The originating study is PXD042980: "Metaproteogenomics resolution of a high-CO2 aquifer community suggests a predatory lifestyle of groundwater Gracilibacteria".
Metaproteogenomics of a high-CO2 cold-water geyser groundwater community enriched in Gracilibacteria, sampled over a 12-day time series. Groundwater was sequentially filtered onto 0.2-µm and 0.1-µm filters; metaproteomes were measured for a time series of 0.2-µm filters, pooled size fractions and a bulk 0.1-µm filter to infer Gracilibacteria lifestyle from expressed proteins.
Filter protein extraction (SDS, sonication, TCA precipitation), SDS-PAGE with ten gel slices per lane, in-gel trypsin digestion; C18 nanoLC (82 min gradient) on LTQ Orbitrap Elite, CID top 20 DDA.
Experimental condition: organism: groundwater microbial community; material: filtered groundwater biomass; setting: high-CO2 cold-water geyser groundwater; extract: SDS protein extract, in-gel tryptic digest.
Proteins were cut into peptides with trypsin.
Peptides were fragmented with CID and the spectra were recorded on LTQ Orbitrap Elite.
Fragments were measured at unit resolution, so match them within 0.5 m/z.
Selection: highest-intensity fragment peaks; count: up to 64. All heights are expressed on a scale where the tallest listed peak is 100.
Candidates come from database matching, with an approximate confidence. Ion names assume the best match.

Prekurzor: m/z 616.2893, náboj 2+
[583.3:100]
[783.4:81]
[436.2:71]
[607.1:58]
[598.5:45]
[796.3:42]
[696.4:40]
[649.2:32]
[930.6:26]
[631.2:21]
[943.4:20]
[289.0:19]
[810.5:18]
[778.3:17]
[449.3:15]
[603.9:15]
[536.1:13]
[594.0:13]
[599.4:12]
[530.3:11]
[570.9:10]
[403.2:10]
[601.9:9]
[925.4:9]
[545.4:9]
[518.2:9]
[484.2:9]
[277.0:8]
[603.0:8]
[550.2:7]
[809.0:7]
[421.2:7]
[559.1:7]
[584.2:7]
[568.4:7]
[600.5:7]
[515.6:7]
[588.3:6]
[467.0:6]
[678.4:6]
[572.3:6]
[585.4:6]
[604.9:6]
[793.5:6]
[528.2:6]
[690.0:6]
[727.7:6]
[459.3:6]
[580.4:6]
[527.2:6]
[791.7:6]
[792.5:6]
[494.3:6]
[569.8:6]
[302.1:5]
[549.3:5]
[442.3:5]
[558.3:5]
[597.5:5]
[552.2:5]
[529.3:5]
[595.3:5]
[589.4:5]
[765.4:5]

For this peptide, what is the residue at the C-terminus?
R (arginine).

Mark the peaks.
y3 +GGR (289.0); y4 +F (436.2); y5 +F (583.3); y6 +L (696.4); y7 +S (783.4); y8 +F (930.6); y9++ +E (530.3); b3 +GDE (302.1); b4 +F (449.3); b5 +S (536.1); b6 +L (649.2); b7 +F (796.3); b8 +F (943.4); y6-H2O (678.4); y7-H2O (765.4); b5-H2O (518.2); b6-H2O (631.2); b7-H2O (778.3); b8-H2O (925.4); a4 (421.2); p-H2O++ (607.1); y5 iso1 (584.2)

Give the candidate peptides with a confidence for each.
  GDEFSLFFGGR [confident, 99%]